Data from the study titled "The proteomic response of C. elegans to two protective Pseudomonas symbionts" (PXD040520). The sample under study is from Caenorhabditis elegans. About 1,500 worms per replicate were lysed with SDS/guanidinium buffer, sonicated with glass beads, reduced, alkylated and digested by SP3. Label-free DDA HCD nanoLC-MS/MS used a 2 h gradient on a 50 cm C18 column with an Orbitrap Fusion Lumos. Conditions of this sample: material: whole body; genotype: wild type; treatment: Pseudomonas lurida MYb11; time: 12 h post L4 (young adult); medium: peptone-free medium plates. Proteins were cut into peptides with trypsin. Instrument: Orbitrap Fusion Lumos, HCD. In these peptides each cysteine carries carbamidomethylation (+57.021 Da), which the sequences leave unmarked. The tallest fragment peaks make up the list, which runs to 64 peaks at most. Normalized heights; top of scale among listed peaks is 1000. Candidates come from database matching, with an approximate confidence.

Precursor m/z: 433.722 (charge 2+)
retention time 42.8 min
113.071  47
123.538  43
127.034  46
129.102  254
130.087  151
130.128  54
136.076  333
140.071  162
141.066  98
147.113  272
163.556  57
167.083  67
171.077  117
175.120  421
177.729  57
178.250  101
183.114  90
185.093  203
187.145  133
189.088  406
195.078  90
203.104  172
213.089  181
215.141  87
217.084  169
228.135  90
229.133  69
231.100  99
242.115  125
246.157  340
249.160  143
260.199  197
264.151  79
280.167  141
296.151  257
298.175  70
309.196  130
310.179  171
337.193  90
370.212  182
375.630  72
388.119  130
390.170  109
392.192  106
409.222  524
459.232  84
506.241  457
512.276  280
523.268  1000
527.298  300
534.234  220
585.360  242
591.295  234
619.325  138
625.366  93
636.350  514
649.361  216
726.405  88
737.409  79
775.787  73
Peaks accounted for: [(136.08, "imm Y"), (175.12, "y1"), (203.10, "a2"), (213.09, "b2-H2O"), (229.13, "y2-NH3"), (231.10, "b2"), (246.16, "y2"), (392.19, "y3-NH3"), (409.22, "y3"), (506.24, "y4-NH3"), (523.27, "y4"), (619.33, "y5-NH3"), (636.35, "y5")]
Putative peptide: ETLNYAR
Probability: 0.99
Molecular formula: C37H59N11O13 | Monoisotopic mass: 865.4294 Da | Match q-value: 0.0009 | Protein's organism: Caenorhabditis elegans | Observed mass: 865.429 Da | Order not fixed by the main ion series: E1-T2